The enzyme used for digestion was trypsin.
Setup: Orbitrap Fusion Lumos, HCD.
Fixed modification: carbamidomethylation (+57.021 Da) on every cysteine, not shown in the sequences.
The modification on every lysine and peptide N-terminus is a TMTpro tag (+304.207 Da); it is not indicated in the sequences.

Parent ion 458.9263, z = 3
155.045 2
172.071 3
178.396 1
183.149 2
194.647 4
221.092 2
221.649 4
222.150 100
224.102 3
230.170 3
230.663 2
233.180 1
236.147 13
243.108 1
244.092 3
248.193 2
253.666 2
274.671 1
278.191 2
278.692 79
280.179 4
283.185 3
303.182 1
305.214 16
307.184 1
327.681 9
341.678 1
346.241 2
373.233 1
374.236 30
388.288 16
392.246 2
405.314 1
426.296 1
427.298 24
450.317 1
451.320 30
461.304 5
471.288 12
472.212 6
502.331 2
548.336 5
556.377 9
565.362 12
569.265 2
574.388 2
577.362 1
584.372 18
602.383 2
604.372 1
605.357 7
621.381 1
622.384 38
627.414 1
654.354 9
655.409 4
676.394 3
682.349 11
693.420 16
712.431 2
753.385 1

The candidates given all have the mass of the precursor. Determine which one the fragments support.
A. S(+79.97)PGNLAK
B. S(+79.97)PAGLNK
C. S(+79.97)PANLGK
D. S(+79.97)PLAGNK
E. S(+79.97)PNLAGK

Answer: D, S(+79.97)PLAGNK. Matched b and y ions stand at 3 for A, 5 for B, 3 for C, 9 for D and 3 for E.

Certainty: high, 99%
Fragment matches:
- 451.320: y1
- 565.362: y2
- 283.185: y2²⁺
- 622.384: y3
- 693.420: y4
- 472.212: b1
- 569.265: b2
- 682.349: b3
- 753.385: b4
- 548.336: y2-NH3
- 274.671: y2-NH3²⁺
- 604.372: y3-H2O
- 605.357: y3-NH3
- 303.182: y3-NH3²⁺
- 676.394: y4-NH3
- 471.288: b2-H3PO4
- 584.372: b3-H3PO4
- 655.409: b4-H3PO4
- 712.431: b5-H3PO4
- 654.354: a3
- 243.108: internal AGN
- 305.214: intact tag